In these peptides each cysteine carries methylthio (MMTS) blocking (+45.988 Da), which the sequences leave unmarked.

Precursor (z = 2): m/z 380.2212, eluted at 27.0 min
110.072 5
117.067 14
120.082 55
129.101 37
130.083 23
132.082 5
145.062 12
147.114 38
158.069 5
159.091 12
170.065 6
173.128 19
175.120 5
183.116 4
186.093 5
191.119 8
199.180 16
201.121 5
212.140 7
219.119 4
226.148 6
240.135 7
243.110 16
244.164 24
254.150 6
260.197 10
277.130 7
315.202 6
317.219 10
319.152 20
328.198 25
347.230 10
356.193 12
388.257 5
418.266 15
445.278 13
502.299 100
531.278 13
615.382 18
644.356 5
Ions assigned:
m/z 117.067: a2
m/z 129.101: y1-H2O
m/z 145.062: b2
m/z 147.114: y1
m/z 240.135: b3-H2O
m/z 243.110: int. GGAG
m/z 260.197: y2
m/z 317.219: y3
m/z 388.257: y4
m/z 445.278: y5
m/z 502.299: y6
m/z 615.382: y7
Candidate: GSIGGAGLK
Chance of being right: 0.99
Alternatives: none found
Precursor error: -1.1 ppm; Explained intensity: 46%; Bond coverage: 7 of 8

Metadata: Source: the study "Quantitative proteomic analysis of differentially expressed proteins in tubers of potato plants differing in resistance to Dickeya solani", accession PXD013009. Organism: Solanum tuberosum. The sample: material: tuber tissue. enzyme=trypsin. Source instrument: Q Exactive.